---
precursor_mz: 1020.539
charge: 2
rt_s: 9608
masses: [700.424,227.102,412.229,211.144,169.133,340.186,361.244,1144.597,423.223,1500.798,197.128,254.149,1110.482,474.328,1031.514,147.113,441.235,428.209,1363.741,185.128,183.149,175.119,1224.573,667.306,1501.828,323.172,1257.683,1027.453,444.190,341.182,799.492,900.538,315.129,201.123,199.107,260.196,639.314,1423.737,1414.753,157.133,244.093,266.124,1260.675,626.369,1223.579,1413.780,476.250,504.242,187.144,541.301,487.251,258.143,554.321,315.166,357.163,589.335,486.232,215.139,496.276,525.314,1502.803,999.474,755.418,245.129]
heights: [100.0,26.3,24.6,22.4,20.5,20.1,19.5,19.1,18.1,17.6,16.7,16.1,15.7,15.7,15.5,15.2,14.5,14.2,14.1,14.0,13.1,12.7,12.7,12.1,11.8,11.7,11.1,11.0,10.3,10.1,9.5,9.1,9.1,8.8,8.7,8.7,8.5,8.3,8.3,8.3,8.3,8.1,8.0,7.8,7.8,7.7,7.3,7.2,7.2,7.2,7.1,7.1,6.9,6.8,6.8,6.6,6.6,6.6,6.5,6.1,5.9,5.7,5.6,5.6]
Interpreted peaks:
y1	147.113
a2	183.149
b2	211.144
int PVG	254.149
y2	260.196
int PEI	340.186
int PVGS	341.182
y3	361.244
int PEIT	441.235
y4	474.328
int PVGSY	504.242
int PEITL	554.321
int PVGSYY	667.306
y6	700.424
y7	799.492
y8	900.538
b9	1027.453
b11-H2O	1223.579
y11	1260.675
y12	1423.737
Candidate sequences:
* IPVGSYYSC(+57.02)LTVPEITLK (99%)
Modified residues: carbamidomethylation on C9 | Chemical formula: C94H150N20O28S | Calculated mass: 2039.0649 Da | Matched intensity: 41% | Cleavages seen: 11 of 17 | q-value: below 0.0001 | Order not shown by the fragments: I1-P2, V3-Y6, S8-C9, P13-E14

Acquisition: Species of origin: Schistosoma mansoni. The sample: material: male head; time: adult, 45 days after mouse infection; sex: male. Digest: trypsin.